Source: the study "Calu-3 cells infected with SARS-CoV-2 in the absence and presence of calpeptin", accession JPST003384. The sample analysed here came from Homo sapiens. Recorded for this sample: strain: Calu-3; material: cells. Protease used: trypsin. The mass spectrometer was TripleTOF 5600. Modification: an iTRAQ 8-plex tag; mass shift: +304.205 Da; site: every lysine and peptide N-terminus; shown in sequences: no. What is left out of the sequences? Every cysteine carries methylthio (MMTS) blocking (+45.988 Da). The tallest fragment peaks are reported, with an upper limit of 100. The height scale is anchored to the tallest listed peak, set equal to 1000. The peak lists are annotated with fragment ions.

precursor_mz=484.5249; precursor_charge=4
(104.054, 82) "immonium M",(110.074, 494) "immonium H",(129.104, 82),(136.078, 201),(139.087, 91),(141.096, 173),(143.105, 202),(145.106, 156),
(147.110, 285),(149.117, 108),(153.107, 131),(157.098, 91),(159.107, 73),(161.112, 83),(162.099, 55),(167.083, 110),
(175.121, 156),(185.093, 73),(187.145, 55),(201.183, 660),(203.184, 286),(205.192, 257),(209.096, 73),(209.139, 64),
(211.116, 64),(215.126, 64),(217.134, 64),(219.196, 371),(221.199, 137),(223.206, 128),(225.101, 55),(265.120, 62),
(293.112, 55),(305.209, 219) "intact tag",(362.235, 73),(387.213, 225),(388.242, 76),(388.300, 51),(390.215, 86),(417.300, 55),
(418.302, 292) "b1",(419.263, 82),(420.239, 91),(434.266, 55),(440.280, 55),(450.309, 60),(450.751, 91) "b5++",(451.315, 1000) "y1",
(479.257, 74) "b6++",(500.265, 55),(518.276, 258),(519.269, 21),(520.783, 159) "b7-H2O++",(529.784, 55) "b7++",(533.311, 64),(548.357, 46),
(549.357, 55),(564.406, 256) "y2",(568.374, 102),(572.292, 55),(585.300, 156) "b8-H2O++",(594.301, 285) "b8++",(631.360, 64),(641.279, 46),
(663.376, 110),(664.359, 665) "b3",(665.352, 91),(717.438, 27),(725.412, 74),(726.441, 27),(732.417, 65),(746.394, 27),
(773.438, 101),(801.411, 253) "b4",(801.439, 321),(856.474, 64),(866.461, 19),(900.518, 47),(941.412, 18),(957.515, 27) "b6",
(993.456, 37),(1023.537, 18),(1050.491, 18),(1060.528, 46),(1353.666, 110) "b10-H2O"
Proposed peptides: {"LMDHVGTEPSIK": "99%"}
Modified residues: only the fixed ones
Molecular formula: C71[13C]14H143N21[15N]2O25S
Calculated mass: 1934.0757 Da
Precursor error: -2.7 ppm
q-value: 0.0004
Organism: Homo sapiens
Measured neutral mass: 1934.070 Da
Order taken from the database: M2-D3, P9-S10